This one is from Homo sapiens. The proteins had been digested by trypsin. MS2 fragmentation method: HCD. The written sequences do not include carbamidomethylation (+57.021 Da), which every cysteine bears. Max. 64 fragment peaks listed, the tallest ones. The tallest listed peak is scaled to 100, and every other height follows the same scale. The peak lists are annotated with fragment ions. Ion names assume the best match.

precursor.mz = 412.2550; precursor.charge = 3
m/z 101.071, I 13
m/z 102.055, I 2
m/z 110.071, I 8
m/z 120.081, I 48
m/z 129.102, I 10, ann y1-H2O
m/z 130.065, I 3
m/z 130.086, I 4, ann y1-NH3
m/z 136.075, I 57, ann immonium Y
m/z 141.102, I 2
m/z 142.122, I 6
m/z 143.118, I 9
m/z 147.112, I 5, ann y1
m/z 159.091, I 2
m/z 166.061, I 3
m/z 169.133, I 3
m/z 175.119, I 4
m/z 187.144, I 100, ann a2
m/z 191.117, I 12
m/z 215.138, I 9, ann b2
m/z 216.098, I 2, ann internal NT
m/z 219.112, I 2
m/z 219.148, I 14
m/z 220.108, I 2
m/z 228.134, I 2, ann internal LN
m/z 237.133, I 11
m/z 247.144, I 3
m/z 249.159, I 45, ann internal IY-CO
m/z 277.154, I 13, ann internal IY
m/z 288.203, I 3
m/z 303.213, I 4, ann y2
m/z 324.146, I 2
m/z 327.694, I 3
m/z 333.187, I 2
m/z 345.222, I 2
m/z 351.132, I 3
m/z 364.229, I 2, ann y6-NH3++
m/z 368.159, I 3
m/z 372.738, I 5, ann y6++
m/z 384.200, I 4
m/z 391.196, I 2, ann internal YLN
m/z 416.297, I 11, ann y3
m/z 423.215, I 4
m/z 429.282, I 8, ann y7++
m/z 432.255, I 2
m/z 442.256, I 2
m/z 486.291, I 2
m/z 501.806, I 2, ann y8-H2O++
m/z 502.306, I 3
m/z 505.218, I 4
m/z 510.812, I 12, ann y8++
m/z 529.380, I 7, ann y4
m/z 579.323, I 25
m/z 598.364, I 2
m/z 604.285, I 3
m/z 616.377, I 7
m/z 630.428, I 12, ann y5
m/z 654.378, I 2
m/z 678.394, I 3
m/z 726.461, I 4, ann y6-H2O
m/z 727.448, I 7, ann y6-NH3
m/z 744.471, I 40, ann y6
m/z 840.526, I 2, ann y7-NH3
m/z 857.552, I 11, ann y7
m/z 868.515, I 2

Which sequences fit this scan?
TIYLNTLLRK
Reliability: almost certain, 99%

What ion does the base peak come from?
Peak at m/z 187.144, assigned a2: the first 2 residues (TI), charge 1+, minus CO.

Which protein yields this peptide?
Cathepsin F (CTSF, Q9UBX1), residues 246 to 255.

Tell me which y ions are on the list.
y1, y2, y3, y4, y5, y6, y7 and y8.

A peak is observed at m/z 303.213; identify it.
At m/z 303.213 the ion is y2, which denotes the last 2 residues (RK), charge 1+.